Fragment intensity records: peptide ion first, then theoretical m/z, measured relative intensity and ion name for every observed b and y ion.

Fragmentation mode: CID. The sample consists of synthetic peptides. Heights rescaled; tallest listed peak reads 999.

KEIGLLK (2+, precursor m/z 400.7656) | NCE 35
147.113 180 y1
258.145 40 b2
260.197 90 y2
271.171 20 b5++
272.197 20 y5++
327.713 20 b6++
371.229 80 b3
373.281 50 y3
428.250 10 b4
430.302 120 y4
541.334 100 b5
543.386 500 y5
654.419 380 b6
672.429 999 y6

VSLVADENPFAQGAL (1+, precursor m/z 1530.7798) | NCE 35
585.324 10 b6
703.377 490 y7
714.367 50 b7
817.420 120 y8
828.410 160 b8
925.463 20 b9
946.463 60 y9
1061.490 50 y10
1072.531 190 b10
1132.527 110 y11
1143.568 430 b11
1231.595 50 y12
1271.627 999 b12
1328.648 320 b13
1344.679 100 y13
1399.685 919 b14

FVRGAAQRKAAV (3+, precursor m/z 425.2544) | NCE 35
189.123 77 y2
247.144 31 b2
301.674 31 b6++
336.711 15 y6++
365.703 46 b7++
372.230 31 y7++
388.255 46 y4
403.245 46 b3
407.748 61 y8++
436.259 77 y9++
443.754 169 b8++
460.267 15 b4
507.801 353 b9++
514.310 92 y10++
531.304 92 b5
543.320 476 b10++
544.357 446 y5
563.844 77 y11++
578.839 999 b11++
602.341 77 b6
672.415 31 y6